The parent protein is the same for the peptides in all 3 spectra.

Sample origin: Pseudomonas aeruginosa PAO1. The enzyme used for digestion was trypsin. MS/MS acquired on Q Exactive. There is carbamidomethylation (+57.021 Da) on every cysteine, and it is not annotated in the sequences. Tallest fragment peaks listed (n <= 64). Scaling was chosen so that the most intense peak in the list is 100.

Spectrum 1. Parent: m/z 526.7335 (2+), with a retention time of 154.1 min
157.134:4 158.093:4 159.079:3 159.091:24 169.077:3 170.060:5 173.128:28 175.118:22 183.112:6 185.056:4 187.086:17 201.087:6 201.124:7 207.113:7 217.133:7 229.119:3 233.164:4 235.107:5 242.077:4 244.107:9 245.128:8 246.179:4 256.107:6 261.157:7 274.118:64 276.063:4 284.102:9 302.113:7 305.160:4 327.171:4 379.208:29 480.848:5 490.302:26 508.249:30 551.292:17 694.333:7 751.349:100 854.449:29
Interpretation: DWGWEGFR (almost certain)
Annotated peaks: 175.118 = y(1), 379.208 = y(3), 508.249 = y(4), 694.333 = y(5), 751.349 = y(6), 302.113 = b(2), 158.093 = y(1)-NH3, 305.160 = y(2)-NH3, 284.102 = b(2)-H2O, 274.118 = a(2), 244.107 = int(WG), 159.091 = imm. W

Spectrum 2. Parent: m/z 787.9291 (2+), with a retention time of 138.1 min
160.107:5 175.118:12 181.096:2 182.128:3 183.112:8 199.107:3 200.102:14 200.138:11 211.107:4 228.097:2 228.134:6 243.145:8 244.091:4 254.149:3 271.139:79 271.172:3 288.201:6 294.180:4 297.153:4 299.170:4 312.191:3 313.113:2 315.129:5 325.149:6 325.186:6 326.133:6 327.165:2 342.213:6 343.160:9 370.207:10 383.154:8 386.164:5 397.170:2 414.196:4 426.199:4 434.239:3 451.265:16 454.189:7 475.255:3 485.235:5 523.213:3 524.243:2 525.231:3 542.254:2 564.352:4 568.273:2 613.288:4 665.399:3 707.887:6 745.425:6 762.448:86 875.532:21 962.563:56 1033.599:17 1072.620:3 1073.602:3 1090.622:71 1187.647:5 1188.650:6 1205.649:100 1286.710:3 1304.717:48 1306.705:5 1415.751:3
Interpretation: AAQVDGASLPTIYLR (almost certain)
Annotated peaks: 175.118 = y(1), 288.201 = y(2), 451.265 = y(3), 564.352 = y(4), 665.399 = y(5), 762.448 = y(6), 875.532 = y(7), 962.563 = y(8), 1033.599 = y(9), 1090.622 = y(10), 1205.649 = y(11), 1304.717 = y(12), 271.139 = b(3), 370.207 = b(4), 485.235 = b(5), 542.254 = b(6), 613.288 = b(7), 271.172 = y(2)-NH3, 434.239 = y(3)-NH3, 745.425 = y(6)-NH3, 1072.620 = y(10)-H2O, 1073.602 = y(10)-NH3, 1187.647 = y(11)-H2O, 1286.710 = y(12)-H2O, 1415.751 = y(13)-NH3, 707.887 = y(13)-H2O 2+, 524.243 = b(6)-H2O, 525.231 = b(6)-NH3, 243.145 = a(3), 342.213 = a(4), 181.096 = int(PT-H2O), 199.107 = int(PT), 200.102 = int(AQ), 200.138 = int(QV-CO), 228.134 = int(QV), 244.091 = int(DGA), 294.180 = int(LPT-H2O), 299.170 = int(AQV), 312.191 = int(LPT), 343.160 = int(QVD), 414.196 = int(AQVD), 475.255 = int(PTIY), 1188.650 = y(11)-H2O 13C

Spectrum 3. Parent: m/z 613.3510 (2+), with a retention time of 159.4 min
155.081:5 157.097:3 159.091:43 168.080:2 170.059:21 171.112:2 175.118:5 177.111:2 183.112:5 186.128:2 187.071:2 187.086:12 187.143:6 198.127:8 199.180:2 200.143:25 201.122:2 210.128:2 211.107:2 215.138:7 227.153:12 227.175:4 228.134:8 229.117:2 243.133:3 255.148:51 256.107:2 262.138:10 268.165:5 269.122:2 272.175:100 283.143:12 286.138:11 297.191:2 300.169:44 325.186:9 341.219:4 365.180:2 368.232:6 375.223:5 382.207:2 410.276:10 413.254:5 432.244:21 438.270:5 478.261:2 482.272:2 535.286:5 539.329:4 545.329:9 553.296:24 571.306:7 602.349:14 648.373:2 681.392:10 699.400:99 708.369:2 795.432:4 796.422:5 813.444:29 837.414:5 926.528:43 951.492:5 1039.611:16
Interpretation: WLLNPGLGLDK (almost certain)
Annotated peaks: 262.138 = y(2), 375.223 = y(3), 432.244 = y(4), 545.329 = y(5), 602.349 = y(6), 699.400 = y(7), 813.444 = y(8), 926.528 = y(9), 1039.611 = y(10), 300.169 = b(2), 413.254 = b(3), 681.392 = y(7)-H2O, 795.432 = y(8)-H2O, 796.422 = y(8)-NH3, 272.175 = a(2), 155.081 = int(PG), 171.112 = int(GL), 199.180 = int(LL-CO), 201.122 = int(LD-CO), 227.175 = int(LL), 228.134 = int(LN), 229.117 = int(LD), 268.165 = int(PGL), 269.122 = int(NPG), 286.138 = int(GLD), 325.186 = int(LNP), 341.219 = int(LLN), 382.207 = int(LNPG), 438.270 = int(LLNP), 553.296 = int(PGLGLD), 159.091 = imm. W

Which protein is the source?
Probable permease of ABC sugar transporter (PA3189, Q9HZ49).

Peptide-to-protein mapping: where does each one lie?
WLLNPGLGLDK (142-152), DWGWEGFR (156-163), AAQVDGASLPTIYLR (207-221).

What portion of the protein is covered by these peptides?
Coverage 11% (34/310 residues).